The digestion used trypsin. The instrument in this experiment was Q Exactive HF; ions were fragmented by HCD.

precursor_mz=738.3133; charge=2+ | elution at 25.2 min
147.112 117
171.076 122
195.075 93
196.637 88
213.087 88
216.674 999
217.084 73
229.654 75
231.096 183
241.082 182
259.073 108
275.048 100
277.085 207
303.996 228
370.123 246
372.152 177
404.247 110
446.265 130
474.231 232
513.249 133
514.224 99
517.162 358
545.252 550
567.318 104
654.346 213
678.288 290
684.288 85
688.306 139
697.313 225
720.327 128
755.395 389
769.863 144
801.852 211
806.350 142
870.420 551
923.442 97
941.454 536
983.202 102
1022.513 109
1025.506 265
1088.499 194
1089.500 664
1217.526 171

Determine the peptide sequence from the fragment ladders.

The 2+ precursor at m/z 738.3133 corresponds to a neutral mass of 1474.612 Da.

y series | from C-terminus | start H2O + H+ (19.018):
y1 147.112: +128.094 = K
y? 404.247: +257.135 = possibly A + W, or E + K, or R + T
y? 567.318: +163.071 = Y
y? 654.346: +87.028 = S
y? 755.395: +101.049 = T
y? 870.420: +115.025 = D
y? 941.454: +71.034 = A
y? 1088.499: +147.045 = M(+15.99)
y? 1217.526: +129.027 = E
From: last y ion; to: whole peptide (MH+); difference: 258.09 = maybe E + E

Combined: [gap 258.09]EM(+15.99)ADTSY[gap 257.135]K. These steps give only the mass of each gap.

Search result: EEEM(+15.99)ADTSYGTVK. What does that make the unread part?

The gap of 258.09 is EE, calculated 258.085.
The gap of 257.135 is GTV, calculated 257.138.
Total: 1474.613 Da calculated, 1474.612 Da from the precursor.

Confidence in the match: 99%
Peak annotations:
y1	147.112
a2	231.096
b2-H2O	241.082
b3-H2O	370.123
y4	404.247
b4-H2O	517.162
y5	567.318
y6	654.346
y7	755.395
y8	870.420
y9-H2O	923.442
y9	941.454
y10	1088.499
y11	1217.526